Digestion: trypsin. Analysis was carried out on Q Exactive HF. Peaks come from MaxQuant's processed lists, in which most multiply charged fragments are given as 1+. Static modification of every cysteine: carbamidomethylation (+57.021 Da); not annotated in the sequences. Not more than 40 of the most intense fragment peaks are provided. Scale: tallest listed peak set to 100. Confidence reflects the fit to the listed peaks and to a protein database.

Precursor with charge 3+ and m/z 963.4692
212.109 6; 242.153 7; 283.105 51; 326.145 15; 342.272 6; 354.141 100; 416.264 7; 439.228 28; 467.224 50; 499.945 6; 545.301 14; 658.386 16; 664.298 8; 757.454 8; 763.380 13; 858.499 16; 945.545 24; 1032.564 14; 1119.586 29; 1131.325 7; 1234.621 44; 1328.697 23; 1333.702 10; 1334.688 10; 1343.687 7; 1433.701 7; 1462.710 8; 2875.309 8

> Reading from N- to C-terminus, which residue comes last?
The residue is arginine (R).

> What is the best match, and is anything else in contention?
(pyro)-QGNAIQSVIDVTGCEVDSSSTVLEQLR - very high, 99%

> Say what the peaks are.
- b3, 283.11
- a4, 326.15
- b4, 354.14
- y3, 416.26
- a5, 439.23
- b5, 467.22
- y4, 545.30
- y5, 658.39
- b7-H2O, 664.30
- y6, 757.45
- b8-H2O, 763.38
- y7, 858.50
- y8, 945.55
- y9, 1032.56
- y10, 1119.59
- y11, 1234.62
- y12, 1333.70
- y13, 1462.71

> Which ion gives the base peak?
Assignment for m/z 354.141: b4, i.e. the first 4 residues (QGNA), charge 1+.

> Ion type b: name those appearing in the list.
b3, b4 and b5.